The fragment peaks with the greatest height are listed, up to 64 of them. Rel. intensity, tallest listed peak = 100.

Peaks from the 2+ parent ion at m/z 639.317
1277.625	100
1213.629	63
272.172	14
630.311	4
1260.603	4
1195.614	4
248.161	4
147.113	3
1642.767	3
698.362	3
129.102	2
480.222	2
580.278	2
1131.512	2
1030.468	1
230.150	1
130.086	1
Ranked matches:
1. ANQRLDNM[Oxidation]ATK: highly likely
Formula: C50H88N18O19S
Cleavages seen: 4 of 10
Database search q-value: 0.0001
Taxon: Escherichia coli
Observed mass: 1276.619 Da
Stretches of unproven order: A1-D6, N7-M8
Matched peaks: 1277.625 is precursor+, 630.311 is precursor-H2O++, 248.161 is y2+, 147.113 is y1+, 698.362 is b6+, 129.102 is y1-H2O+, 480.222 is b8++, 580.278 is y5+, 1131.512 is b10+, 1030.468 is b9+, 230.150 is y2-H2O+, 130.086 is y1-NH3+

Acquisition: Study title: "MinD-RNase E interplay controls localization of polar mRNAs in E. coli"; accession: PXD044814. Material from Escherichia coli was analysed. Conditions of this sample: strain: chi1488 (minicell-producing); material: minicells (cell poles); extract: anti-GFP pull-down of MS2-GFP-bound RNA, on-bead tryptic digest. The proteins underwent trypsin digestion. The experiment used Q Exactive Plus as its mass spectrometer. Charge deconvolution was applied to those fragments whose charge was readable.